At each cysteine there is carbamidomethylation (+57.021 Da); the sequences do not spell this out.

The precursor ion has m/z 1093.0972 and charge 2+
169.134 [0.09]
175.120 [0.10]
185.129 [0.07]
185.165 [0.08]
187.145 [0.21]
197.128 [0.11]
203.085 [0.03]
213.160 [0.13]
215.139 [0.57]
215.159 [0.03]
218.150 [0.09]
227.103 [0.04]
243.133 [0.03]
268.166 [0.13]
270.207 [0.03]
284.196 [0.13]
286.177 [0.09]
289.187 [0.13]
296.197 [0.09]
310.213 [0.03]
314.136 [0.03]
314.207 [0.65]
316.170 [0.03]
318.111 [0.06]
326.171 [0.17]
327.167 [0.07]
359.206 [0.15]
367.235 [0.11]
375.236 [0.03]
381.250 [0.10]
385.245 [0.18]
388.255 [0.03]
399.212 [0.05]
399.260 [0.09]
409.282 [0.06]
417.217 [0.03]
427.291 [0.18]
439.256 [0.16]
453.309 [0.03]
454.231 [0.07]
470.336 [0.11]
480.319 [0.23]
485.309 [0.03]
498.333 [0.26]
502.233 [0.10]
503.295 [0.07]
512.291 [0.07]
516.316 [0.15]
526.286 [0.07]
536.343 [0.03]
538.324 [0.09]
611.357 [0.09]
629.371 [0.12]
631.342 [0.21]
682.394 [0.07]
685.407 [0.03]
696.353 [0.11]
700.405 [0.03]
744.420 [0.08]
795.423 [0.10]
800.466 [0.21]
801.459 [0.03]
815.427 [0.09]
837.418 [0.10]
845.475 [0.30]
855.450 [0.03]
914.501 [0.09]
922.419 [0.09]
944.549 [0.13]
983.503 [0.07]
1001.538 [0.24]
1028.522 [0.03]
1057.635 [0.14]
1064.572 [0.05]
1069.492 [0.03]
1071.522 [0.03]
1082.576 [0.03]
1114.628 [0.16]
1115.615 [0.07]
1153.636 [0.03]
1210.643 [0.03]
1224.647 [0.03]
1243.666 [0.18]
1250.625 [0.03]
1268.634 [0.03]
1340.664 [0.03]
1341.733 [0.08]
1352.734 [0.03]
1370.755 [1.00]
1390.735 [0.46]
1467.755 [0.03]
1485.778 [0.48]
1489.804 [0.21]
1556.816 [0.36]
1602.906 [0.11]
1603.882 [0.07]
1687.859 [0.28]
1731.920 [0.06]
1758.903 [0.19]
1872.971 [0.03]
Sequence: TLVLAMADPTDLVTLDQVAAK (0.99)
Modifications: none
Theoretical neutral mass: 2184.1712 Da
Error: +4.0 ppm
Bond coverage: 16 of 20
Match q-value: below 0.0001
From protein: General secretory system II protein E, N-terminal domain protein (MXAN_1090, Q1DDC3)
Location: 102-122
Order not fixed by the main ion series: T1-L2, P9-D11, A20-K21
Fragment ions: 218.150 = y2 +AK; 289.187 = y3 +A; 388.255 = y4 +V; 516.316 = y5 +Q; 631.342 = y6 +D; 744.420 = y7 +L; 845.475 = y8 +T; 944.549 = y9 +V; 1057.635 = y10 +L; 1370.755 = y13 +PTD; 1485.778 = y14 +D; 1556.816 = y15 +A; 1687.859 = y16 +M; 1758.903 = y17 +A; 215.139 = b2 +TL; 314.207 = b3 +V; 427.291 = b4 +L; 498.333 = b5 +A; 629.371 = b6 +M; 700.405 = b7 +A; 815.427 = b8 +D; 1352.734 = y13-H2O; 1467.755 = y14-H2O; 197.128 = b2-H2O; 296.197 = b3-H2O; 409.282 = b4-H2O; 480.319 = b5-H2O; 611.357 = b6-H2O; 682.394 = b7-H2O; 187.145 = a2; 470.336 = a5; 185.129 = internal LA; 185.165 = internal LV-CO; 203.085 = internal AM; 213.160 = internal LV; 284.196 = internal VLA; 314.136 = internal DPT; 316.170 = internal LAM; 318.111 = internal MAD; 526.286 = internal PTDLV

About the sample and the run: The sample was sourced from Myxococcus xanthus DK 1622. Sample details: strain: DK1622 derivative. The enzyme used for digestion was trypsin. Spectra from Q Exactive.